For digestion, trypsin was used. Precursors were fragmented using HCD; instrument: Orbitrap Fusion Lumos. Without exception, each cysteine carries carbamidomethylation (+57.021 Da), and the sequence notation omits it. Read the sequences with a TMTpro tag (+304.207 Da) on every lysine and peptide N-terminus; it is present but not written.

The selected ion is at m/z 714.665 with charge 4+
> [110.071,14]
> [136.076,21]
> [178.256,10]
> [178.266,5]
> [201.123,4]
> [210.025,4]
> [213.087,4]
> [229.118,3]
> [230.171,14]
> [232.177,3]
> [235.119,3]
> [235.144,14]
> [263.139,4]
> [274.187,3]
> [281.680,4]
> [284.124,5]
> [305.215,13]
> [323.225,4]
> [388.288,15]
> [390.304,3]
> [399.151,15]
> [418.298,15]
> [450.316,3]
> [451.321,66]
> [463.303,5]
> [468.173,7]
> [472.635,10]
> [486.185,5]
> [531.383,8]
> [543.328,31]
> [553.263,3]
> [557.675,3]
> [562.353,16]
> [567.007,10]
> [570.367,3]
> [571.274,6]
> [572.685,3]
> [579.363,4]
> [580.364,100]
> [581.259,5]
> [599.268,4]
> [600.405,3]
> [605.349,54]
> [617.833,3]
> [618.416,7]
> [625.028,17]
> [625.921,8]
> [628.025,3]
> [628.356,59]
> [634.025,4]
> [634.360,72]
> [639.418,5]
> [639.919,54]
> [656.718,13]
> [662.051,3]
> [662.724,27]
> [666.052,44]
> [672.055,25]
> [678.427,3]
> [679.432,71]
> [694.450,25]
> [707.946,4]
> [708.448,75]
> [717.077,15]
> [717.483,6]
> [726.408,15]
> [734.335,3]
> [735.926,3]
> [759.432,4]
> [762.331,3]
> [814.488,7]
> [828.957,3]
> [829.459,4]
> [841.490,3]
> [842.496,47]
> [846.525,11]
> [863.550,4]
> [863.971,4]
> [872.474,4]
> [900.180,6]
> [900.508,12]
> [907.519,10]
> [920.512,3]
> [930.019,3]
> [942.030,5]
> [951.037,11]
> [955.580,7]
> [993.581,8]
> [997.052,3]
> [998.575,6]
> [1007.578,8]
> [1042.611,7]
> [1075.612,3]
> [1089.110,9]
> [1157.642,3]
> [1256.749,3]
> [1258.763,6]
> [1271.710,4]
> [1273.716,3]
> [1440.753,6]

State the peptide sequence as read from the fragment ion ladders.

Neutral mass 2854.631 Da (precursor m/z 714.665, 4+).

y ions, from the C-terminus, starting at water plus a proton (19.018):
y1 451.321: +432.303 = K(+304.21)
y2 580.364: +129.043 = E
y3 679.432: +99.068 = V
y4 842.496: +163.064 = Y
y5 955.580: +113.084 = L/I
y6 1042.611: +87.031 = S
y7 1157.642: +115.031 = D
y 1440.753: +283.111 = a gap, left open
From the final y ion to the whole peptide (MH+): 1414.89 = a gap, left open

b ladder, starting at 1.007 for a proton, read from the N-terminus:
b1 418.298: +417.291 = L/I with the terminal +304.21
b2 531.383: +113.085 = L/I
b3 618.416: +87.033 = S
b4 717.483: +99.067 = V
b5 846.525: +129.042 = E

Between the cleavages of b 846.525 and y 1440.753, by the precursor mass: 569.37 = tentatively H + K(+304.21), order unknown

Result: LLSVE{569.37}{283.111}DSLYVEK, incomplete where a mass is shown. Read L as L or I.

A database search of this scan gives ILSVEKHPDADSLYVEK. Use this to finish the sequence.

K(tmtpro)H weighs 569.361, for the gap of 569.37.
PDA weighs 283.117, for the gap of 283.111.
The peptide's calculated mass is 2854.626 Da.

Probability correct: 99%
Peak identities: imm(H) at 110.07 | imm(Y) at 136.08 | int(LS) at 201.12 | int(PD) at 213.09 | int(VE) at 229.12 | int(HP) at 235.12 | int(YV-CO) at 235.14 | int(YV) at 263.14 | y2-H2O^2 at 281.68 | int(PDA) at 284.12 | whole tag at 305.22 | a1 at 390.30 | int(PDAD) at 399.15 | b1 at 418.30 | y1 at 451.32 | b7^3 at 472.64 | int(PDADS) at 486.19 | b2 at 531.38 | b9^3 at 543.33 | y2-H2O at 562.35 | b10^3 at 567.01 | int(KH) at 570.37 | y2 at 580.36 | int(PDADSL) at 599.27 | b3-H2O at 600.41 | b11^3 at 605.35 | b3 at 618.42 | b12^3 at 634.36 | b6^2 at 639.92 | b13^3 at 672.06 | y3 at 679.43 | b7^2 at 708.45 | b4 at 717.48 | b14^3 at 726.41 | b15^3 at 759.43 | b9^2 at 814.49 | b10-NH3^2 at 841.49 | y4 at 842.50 | b5 at 846.53 | b11^2 at 907.52 | b12-H2O^2 at 942.03 | b12^2 at 951.04 | y5 at 955.58 | y12-NH3^2 at 997.05 | b13-H2O^2 at 998.58 | b13^2 at 1007.58 | y6 at 1042.61 | b14^2 at 1089.11 | y7 at 1157.64 | y10 at 1440.75